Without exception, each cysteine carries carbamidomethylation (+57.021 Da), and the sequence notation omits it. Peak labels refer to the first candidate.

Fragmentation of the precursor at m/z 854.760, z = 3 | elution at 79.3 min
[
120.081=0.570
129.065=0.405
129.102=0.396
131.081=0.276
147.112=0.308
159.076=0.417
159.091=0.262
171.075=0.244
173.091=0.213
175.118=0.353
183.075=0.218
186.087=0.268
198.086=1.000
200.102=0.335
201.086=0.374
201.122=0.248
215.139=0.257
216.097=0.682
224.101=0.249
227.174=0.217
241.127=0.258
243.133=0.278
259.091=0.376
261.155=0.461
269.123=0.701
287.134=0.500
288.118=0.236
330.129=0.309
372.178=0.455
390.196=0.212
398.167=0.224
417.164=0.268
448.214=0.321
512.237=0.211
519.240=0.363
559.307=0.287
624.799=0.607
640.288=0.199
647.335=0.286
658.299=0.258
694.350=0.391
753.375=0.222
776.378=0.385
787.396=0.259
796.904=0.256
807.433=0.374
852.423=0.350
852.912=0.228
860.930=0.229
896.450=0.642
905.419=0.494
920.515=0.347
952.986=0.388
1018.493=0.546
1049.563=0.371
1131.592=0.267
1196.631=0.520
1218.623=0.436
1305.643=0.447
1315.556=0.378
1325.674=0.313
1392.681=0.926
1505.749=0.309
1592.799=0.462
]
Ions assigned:
| m/z | ion |
|---|---|
| 147.112 | y1 +K |
| 261.155 | y2 +N |
| 131.081 | y2^2 |
| 390.196 | y3 +E |
| 519.240 | y4 +E |
| 647.335 | y5 +K |
| 776.378 | y6 +E |
| 905.419 | y7 +E |
| 1018.493 | y8 +L |
| 1131.592 | y9 +L |
| 1218.623 | y10 +S |
| 1305.643 | y11 +S |
| 1392.681 | y12 +S |
| 1505.749 | y13 +L |
| 753.375 | y13^2 |
| 1592.799 | y14 +S |
| 796.904 | y14^2 |
| 860.930 | y15^2 +Q |
| 896.450 | y16^2 +A |
| 952.986 | y17^2 +L |
| 129.065 | b2 +GA |
| 216.097 | b3 +S |
| 287.134 | b4 +A |
| 658.299 | b7 +EEL |
| 129.102 | y1-18 |
| 852.423 | y15-17^2 |
| 198.086 | b3-18 |
| 269.123 | b4-18 |
| 398.167 | b5-18 |
| 640.288 | b7-18 |
| 159.076 | int(AS) |
| 173.091 | int(AE-28) |
| 183.075 | int(AE-18) |
| 200.102 | int(AQ) |
| 201.086 | int(AE) |
| 201.122 | int(SL) |
| 215.139 | int(EL-28) |
| 227.174 | int(LL) |
| 243.133 | int(EL) |
| 259.091 | int(EE) |
| 288.118 | int(SAE) |
| 330.129 | int(AEE) |
| 372.178 | int(EEL) |
First choice: GASAEELLAQSLSSSLLEEKEENK
Confidence: 99%
Formula: C107H180N28O44 | Intensity explained: 70% | Bonds covered: 20 of 23 | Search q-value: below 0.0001 | Source protein: Germinal-center associated nuclear protein (Mcm3ap, Q9WUU9) | Protein's organism: Mus musculus

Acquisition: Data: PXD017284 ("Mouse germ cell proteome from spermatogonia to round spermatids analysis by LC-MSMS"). The sample analysed here came from Mus musculus. Conditions of this sample: material: male germ cells; fraction: fraction 1. Proteins were cut into peptides with trypsin. Fragmentation was carried out by HCD, with Q Exactive HF as the instrument.